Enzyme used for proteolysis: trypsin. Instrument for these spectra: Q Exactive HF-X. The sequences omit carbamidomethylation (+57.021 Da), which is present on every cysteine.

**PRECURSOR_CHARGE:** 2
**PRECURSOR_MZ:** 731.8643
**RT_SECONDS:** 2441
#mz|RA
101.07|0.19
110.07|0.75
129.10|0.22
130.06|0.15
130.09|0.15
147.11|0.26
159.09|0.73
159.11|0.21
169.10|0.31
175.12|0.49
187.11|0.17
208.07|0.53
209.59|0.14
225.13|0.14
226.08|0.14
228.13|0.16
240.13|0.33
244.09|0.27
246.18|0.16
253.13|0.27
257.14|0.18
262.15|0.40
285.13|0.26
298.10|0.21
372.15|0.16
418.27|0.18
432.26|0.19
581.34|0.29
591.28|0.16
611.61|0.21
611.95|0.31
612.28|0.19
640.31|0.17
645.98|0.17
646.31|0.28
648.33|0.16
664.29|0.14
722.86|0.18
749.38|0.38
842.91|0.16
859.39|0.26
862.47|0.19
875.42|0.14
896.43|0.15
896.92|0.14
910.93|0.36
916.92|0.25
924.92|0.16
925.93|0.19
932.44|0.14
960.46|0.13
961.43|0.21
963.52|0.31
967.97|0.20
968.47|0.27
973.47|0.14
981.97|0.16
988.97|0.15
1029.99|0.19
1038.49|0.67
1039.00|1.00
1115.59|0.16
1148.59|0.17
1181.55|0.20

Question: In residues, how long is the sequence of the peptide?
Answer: The peptide is 13 residues long.

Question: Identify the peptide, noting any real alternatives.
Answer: {"QDAGQTLTTDWVK": 0.99}

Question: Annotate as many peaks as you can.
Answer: 147.11: y1 +K | 246.18: y2 +V | 432.26: y3 +W | 648.33: y5 +TD | 749.38: y6 +T | 862.47: y7 +L | 963.52: y8 +T | 1148.59: y10 +GQ | 244.09: b2 +QD | 372.15: b4 +AG | 129.10: y1-H2O | 130.09: y1-NH3 | 226.08: b2-H2O | 298.10: b3-NH3 | 101.07: a1 | 722.86: p-H2O++ | 159.09: immonium W

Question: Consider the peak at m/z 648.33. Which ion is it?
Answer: That's y5 at m/z 648.33, in other words the last 5 residues (TDWVK), charge 1+.